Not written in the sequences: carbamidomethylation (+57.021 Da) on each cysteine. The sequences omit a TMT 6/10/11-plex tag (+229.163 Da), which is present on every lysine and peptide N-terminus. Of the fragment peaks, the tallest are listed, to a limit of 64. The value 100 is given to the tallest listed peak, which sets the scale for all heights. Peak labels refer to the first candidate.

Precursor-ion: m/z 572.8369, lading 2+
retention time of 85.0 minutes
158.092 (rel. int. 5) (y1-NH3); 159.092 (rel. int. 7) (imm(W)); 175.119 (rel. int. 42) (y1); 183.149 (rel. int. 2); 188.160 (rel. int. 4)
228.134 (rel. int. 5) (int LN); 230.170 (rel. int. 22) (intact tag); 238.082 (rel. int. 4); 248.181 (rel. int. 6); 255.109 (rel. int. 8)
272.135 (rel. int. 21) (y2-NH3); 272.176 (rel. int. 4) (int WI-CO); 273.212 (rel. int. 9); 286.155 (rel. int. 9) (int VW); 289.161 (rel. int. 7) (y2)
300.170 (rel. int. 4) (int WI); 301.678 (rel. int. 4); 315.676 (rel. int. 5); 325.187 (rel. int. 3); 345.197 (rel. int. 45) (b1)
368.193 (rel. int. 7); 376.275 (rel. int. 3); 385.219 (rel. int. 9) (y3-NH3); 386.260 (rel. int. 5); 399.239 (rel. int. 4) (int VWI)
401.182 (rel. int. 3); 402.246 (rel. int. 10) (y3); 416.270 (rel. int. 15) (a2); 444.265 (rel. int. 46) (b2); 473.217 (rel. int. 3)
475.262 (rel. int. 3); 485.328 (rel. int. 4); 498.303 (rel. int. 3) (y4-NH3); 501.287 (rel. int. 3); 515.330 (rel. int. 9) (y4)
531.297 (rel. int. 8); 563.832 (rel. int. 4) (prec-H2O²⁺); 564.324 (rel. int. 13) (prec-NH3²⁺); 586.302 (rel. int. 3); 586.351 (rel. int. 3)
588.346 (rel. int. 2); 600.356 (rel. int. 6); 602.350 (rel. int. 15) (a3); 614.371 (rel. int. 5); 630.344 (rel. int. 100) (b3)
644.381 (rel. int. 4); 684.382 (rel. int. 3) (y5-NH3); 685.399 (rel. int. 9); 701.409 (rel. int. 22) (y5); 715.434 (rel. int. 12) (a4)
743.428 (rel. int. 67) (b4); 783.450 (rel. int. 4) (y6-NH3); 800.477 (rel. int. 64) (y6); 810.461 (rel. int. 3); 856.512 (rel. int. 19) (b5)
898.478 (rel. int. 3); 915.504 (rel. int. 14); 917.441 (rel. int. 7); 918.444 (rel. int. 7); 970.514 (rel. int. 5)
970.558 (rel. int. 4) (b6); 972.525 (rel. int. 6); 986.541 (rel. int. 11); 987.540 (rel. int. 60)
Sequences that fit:
* DVWILNR (near certain, 99%)
Precursor error: -0.9 ppm; Explained intensity: 72%; Bond coverage: 6 of 6; Source protein: Aminopeptidase N (Anpep, P97449); Protein's organism: Mus musculus; Order not shown by the fragments: none

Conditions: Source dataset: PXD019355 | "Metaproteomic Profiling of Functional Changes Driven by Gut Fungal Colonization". The analysed material came from Mus musculus. Sample details: material: jejunal tissue. The proteins underwent trypsin digestion. Which instrument and fragmentation? Orbitrap Fusion Lumos and HCD.